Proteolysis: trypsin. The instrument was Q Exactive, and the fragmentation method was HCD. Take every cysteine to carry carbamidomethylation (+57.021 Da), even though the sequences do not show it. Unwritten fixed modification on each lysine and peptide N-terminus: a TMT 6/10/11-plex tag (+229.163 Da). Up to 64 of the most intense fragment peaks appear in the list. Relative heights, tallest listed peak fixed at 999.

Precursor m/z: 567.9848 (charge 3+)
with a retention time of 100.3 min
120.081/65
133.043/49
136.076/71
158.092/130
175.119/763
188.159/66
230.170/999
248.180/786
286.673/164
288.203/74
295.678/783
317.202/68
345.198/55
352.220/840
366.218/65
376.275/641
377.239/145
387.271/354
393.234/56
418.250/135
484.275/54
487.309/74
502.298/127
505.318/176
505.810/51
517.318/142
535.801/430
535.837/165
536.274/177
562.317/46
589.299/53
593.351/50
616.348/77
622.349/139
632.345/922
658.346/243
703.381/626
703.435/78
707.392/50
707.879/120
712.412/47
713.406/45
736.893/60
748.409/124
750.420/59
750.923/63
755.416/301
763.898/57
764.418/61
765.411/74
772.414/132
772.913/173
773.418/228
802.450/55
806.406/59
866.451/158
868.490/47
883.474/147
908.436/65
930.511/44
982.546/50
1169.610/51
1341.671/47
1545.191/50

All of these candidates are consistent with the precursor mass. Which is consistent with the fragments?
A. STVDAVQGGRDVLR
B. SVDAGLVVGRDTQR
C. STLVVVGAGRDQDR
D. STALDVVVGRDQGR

The peptide is STVDAVQGGRDVLR (A).

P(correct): 0.99
Ions assigned: 230.17 is cleaved tag | 632.35 is b(4) | 175.12 is y(1) | 703.38 is b(5) | 535.80 is y(10)^2 | 387.27 is y(3) | 755.42 is y(7)-NH3 | 658.35 is b(11)^2 | 883.47 is y(8)-NH3 | 517.32 is b(3) | 418.25 is b(2) | 158.09 is y(1)-NH3 | 502.30 is y(4) | 707.88 is b(12)^2 | 288.20 is y(2) | 317.20 is b(1) | 764.42 is b(13)^2 | 802.45 is b(6) | 982.55 is y(9)-NH3 | 930.51 is b(7)